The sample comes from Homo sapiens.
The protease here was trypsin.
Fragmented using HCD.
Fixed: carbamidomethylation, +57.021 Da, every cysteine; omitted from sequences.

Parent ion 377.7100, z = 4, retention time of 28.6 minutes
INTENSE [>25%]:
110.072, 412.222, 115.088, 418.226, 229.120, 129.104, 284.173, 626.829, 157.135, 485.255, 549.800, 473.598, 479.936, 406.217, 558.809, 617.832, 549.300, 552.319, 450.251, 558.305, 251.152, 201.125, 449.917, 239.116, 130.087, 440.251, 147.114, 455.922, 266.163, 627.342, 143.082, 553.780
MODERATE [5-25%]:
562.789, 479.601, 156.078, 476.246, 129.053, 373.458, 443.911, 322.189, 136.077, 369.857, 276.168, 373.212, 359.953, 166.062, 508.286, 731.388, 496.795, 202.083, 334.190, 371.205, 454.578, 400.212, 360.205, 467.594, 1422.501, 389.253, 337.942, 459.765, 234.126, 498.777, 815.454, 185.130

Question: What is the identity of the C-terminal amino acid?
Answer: Lysine, symbol K.

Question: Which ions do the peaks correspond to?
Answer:
147.114 → y_1
284.173 → y_2
558.305 → y_9²⁺
626.829 → y_10²⁺
418.226 → y_10³⁺
455.922 → y_11³⁺
479.601 → y_12³⁺
359.953 → y_12⁴⁺
143.082 → b_2
454.578 → b_12³⁺
129.104 → y_1-H2O
130.087 → y_1-NH3
266.163 → y_2-H2O
450.251 → y_7-H2O²⁺
498.777 → y_8-H2O²⁺
549.300 → y_9-H2O²⁺
617.832 → y_10-H2O²⁺
115.088 → a_2
373.212 → precursor-H2O⁴⁺
373.458 → precursor-NH3⁴⁺
322.189 → int. AIH
731.388 → int. PRFSKD
110.072 → imm. H
360.205 → y_12⁴⁺+i
479.936 → y_12³⁺+i
549.800 → y_9-H2O²⁺+i
558.809 → y_9²⁺+i

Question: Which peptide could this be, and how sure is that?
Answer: AAIHTPRFSKDHK
Reliability: very high
Runners-up: none found